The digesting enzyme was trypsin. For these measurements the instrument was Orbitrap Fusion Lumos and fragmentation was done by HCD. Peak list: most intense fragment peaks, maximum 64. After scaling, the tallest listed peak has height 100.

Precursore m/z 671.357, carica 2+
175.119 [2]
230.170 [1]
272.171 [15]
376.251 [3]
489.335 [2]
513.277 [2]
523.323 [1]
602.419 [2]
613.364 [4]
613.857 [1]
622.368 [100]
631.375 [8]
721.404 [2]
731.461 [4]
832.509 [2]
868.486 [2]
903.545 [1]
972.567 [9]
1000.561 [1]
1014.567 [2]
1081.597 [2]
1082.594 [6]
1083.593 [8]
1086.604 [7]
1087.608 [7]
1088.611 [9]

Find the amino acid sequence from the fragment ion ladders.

The 2+ precursor ion, m/z 671.357, has neutral mass 1340.699 Da.

b ladder (N-terminus first), start = proton (1.007):
b1 376.251: +375.244 = A with the terminal +304.21
b2 489.335: +113.084 = L/I
b3 602.419: +113.084 = L/I
b4 731.461: +129.042 = E
b5 832.509: +101.048 = T
b6 903.545: +71.036 = A
Spacing between the final b ion and MH+ minus water: 420.15 = an unresolved gap

From these steps alone: (+304.21)-ALLETA(420.15 Da). Each L may be isoleucine.

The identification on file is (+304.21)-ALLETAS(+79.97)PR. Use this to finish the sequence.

420.15 Da is S(+79.97)PR, whose residues add up to 420.152.
The peptide's calculated mass is 1340.703 Da.

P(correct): 99%
Assigned peaks: [(175.119, "y1"), (272.171, "y2"), (376.251, "b1"), (489.335, "b2"), (602.419, "b3"), (731.461, "b4"), (832.509, "b5"), (903.545, "b6"), (513.277, "y5-H3PO4"), (868.486, "y8-H3PO4"), (972.567, "b7-H3PO4"), (622.368, "parent-H3PO4^2")]